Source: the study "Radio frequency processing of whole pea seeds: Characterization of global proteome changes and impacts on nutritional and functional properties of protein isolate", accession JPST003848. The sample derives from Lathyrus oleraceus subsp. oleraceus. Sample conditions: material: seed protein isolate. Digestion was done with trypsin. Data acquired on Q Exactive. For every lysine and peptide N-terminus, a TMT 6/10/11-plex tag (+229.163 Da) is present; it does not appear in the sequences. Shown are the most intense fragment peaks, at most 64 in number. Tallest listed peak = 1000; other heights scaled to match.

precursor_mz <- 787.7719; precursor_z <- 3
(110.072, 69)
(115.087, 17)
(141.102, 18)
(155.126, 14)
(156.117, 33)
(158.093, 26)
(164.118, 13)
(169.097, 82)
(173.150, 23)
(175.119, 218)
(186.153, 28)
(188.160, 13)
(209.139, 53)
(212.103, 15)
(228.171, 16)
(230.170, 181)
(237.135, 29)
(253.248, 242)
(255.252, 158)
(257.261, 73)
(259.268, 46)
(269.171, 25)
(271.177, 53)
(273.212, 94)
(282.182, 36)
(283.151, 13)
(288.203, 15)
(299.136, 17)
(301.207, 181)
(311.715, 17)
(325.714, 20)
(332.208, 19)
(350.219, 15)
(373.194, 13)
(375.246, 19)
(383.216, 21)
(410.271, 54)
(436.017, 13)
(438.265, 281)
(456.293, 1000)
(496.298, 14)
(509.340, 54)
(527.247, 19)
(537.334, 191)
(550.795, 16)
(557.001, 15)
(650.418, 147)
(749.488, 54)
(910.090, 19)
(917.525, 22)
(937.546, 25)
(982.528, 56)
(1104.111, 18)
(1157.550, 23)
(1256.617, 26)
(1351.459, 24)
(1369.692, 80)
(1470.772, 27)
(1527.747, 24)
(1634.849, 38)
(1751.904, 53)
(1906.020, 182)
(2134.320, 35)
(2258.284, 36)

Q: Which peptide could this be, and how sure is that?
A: AHVIVMGATNRPNSIDPALR
Conf.: 0.99
Runners-up: none

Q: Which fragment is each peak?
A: 110.072 [H immonium], 141.102 [int. PA-CO], 158.093 [y1-NH3], 169.097 [int. PA], 175.119 [y1], 209.139 [int. HV-CO], 212.103 [int. PN], 230.170 [whole tag], 237.135 [int. HV], 269.171 [b3++], 271.177 [y2-NH3], 273.212 [a1], 282.182 [int. PAL], 288.203 [y2], 299.136 [int. PNS], 301.207 [b1], 325.714 [b4++], 350.219 [int. HVI], 375.246 [b5++], 410.271 [a2], 438.265 [b2], 456.293 [y4], 509.340 [a3], 527.247 [int. PNSID], 537.334 [b3], 650.418 [b4], 749.488 [b5], 937.546 [b7], 982.528 [y9], 1906.020 [b16]

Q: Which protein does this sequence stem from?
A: AAA ATPase cdc48 (KIW84_031612, A0A9D4XVS1, Pisum sativum), residues 343 to 362; it is shared, with other genes numbering 1.

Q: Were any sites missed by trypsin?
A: Missed cleavages: none.

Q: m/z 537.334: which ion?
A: m/z 537.334, ion b3, the first 3 residues (AHV), charge 1+.